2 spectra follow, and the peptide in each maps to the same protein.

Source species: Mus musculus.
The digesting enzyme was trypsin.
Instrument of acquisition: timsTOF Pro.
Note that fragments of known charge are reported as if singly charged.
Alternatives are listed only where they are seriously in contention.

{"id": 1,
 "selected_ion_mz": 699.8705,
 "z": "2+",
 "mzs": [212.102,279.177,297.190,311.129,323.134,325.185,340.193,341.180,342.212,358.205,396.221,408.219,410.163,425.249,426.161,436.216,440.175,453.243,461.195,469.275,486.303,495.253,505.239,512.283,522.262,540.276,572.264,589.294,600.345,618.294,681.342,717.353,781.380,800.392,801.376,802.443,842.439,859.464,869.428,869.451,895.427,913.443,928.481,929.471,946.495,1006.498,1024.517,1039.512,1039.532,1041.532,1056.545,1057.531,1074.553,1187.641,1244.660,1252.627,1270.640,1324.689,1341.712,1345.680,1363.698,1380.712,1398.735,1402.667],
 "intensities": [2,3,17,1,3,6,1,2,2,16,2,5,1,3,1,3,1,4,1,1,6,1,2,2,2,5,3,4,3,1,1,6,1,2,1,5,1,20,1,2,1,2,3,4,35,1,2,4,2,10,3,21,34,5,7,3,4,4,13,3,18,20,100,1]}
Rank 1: GPGIQSGTTNKPNK
Chance of being right: 0.99
Peak identities: {"b3": 212.102, "a4": 297.190, "b4": 325.185, "y3-NH3": 341.180, "y3": 358.205, "PGIQ internal": 396.221, "a5": 425.249, "b5-NH3": 436.216, "b5": 453.243, "y4-NH3": 469.275, "y4": 486.303, "a6": 512.283, "b6-H2O": 522.262, "b6": 540.276, "y5": 600.345, "b9-H2O": 781.380, "y7": 802.443, "y8-NH3": 842.439, "y8": 859.464, "b10-H2O": 895.427, "b10": 913.443, "y9-H2O": 928.481, "y9-NH3": 929.471, "y9": 946.495, "b11-NH3": 1024.517, "b11": 1041.532, "y10-H2O": 1056.545, "y10-NH3": 1057.531, "y10": 1074.553, "y11": 1187.641, "y12": 1244.660, "b13": 1252.627, "y13-NH3": 1324.689, "y13": 1341.712, "precursor": 1398.735}

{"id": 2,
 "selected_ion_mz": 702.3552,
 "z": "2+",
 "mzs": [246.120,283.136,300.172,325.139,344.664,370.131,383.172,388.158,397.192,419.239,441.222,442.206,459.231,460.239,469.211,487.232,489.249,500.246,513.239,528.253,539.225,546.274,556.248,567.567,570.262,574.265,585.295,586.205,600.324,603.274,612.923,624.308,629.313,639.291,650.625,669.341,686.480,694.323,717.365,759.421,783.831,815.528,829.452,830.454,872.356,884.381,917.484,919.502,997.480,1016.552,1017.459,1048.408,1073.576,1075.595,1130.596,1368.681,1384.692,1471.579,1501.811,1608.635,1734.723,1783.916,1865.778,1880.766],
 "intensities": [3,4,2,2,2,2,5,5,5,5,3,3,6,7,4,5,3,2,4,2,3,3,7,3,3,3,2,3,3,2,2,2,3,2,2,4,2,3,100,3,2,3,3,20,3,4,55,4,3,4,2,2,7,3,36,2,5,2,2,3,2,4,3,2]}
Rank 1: SWGGVSIPNSPFR
Chance of being right: 0.99
Peak identities: {"a2": 246.120, "b4": 388.158, "y3": 419.239, "b5": 487.232, "y4-NH3": 489.249, "b6-H2O": 556.248, "b6": 574.265, "b7-H2O": 669.341, "y6": 717.365, "y7": 830.454, "y8": 917.484, "y9": 1016.552, "y10": 1073.576, "y11": 1130.596}

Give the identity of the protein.
Filamin-A (Flna, Q8BTM8).